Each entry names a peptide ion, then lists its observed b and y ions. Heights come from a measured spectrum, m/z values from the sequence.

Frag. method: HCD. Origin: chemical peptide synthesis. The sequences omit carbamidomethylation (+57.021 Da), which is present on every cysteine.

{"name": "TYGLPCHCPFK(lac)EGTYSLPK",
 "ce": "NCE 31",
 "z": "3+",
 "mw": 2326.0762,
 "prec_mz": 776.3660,
 "mzs": [147.11,244.17,265.12,322.14,357.25,435.22,444.28,532.28,543.73,547.79,617.26,621.32,669.85,708.39,749.87,765.41,818.40,894.46,1086.45,1094.57,1241.64,1338.69],
 "intensities": [184,836,422,1000,57,48,67,9,10,27,4,13,23,26,14,183,5,168,13,57,28,162],
 "label": ["y1","y2","b2","b3","y3","b4","y4","b5","b9²⁺","y9²⁺","b10²⁺","y10²⁺","y11²⁺","y6","y12²⁺","y7","y13²⁺","y8","b9","y9","y10","y11"]}

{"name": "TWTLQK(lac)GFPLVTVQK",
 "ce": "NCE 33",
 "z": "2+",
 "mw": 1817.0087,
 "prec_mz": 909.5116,
 "mzs": [147.11,275.17,288.13,374.24,389.18,475.29,502.27,574.36,784.49,931.56,988.58,1188.70,1316.76,1530.89],
 "intensities": [470,270,833,231,400,589,269,260,850,229,1000,480,346,162],
 "label": ["y1","y2","b2","y3","b3","y4","b4","y5","y7","y8","y9","y10","y11","y13"]}

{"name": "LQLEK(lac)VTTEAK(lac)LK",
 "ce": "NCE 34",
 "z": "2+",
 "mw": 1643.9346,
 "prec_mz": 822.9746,
 "mzs": [147.11,242.15,260.20,355.23,460.31,484.28,531.35,581.34,660.39,684.39,761.44,862.49,961.56,1161.67,1290.72,1403.80],
 "intensities": [168,1000,139,197,231,79,234,35,172,84,240,979,704,485,427,442],
 "label": ["y1","b2","y2","b3","y3","b4","y4","y9²⁺","y5","b5","y6","y7","y8","y9","y10","y11"]}

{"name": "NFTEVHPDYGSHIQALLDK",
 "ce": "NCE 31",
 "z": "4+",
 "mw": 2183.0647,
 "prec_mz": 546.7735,
 "mzs": [147.11,262.14,313.19,342.20,363.17,375.22,400.75,469.28,486.25,488.31,492.21,512.79,531.94,541.30,559.34,564.96,566.26,591.28,603.96,607.98,622.84,641.65,641.66,680.35,687.40,690.68,728.88,797.40,800.49,813.37,846.94,905.43,937.55,1024.58,1244.66,1359.69,1456.74],
 "intensities": [1000,534,116,213,110,222,34,225,518,407,163,108,128,179,275,38,6,57,5,184,378,597,597,305,298,58,691,324,100,13,92,8,27,9,36,8,105],
 "label": ["y1","y2","y8³⁺","y9³⁺","b3","y3","y7²⁺","y8²⁺","y13³⁺","y4","b4","y9²⁺","y14³⁺","y10²⁺","y5","y15³⁺","b15³⁺","b5","b16³⁺","y16³⁺","y11²⁺","b17³⁺","y17³⁺","y12²⁺","y6","y18³⁺","y13²⁺","y14²⁺","y7","b14²⁺","y15²⁺","b16²⁺","y8","y9","y11","y12","y13"]}

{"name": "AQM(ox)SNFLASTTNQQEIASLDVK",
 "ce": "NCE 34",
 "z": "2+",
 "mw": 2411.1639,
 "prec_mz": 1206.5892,
 "mzs": [147.11,200.10,246.18,347.14,361.21,561.32,632.36,745.45,1244.65,1345.70,1533.78,1604.81],
 "intensities": [550,398,514,430,530,755,1000,550,336,478,715,429],
 "label": ["y1","b2","y2","b3","y3","y5","y6","y7","y11","y12","y14","y15"]}

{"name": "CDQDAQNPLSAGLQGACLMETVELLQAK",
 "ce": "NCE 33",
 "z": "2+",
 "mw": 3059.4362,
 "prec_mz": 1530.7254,
 "mzs": [147.11,218.15,276.06,346.21,404.12,459.29,519.15,572.38,590.19,701.42,718.25,800.49,832.29,901.54,1030.58,1042.43,1161.62,1274.70,1434.73,1562.79,1690.85,1860.96,1931.99],
 "intensities": [110,141,379,560,671,740,1000,627,569,845,504,237,658,430,396,142,287,279,229,543,230,432,135],
 "label": ["y1","y2","b2","y3","b3","y4","b4","y5","b5","y6","b6","y7","b7","y8","y9","b9","y10","y11","y12","y14","y15","y17","y18"]}

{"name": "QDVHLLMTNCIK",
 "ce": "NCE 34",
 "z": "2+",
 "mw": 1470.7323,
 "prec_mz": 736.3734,
 "mzs": [147.11,244.09,260.20,343.16,420.23,480.22,534.27,565.30,593.30,635.32,706.39,766.36,837.43,879.44,938.48,992.53,1052.52,1129.59,1228.65],
 "intensities": [502,421,230,168,216,269,217,289,220,368,149,783,94,1000,88,780,113,390,83],
 "label": ["y1","b2","y2","b3","y3","b4","y4","y9²⁺","b5","y5","b6","y6","b7","y7","b8","y8","b9","y9","y10"]}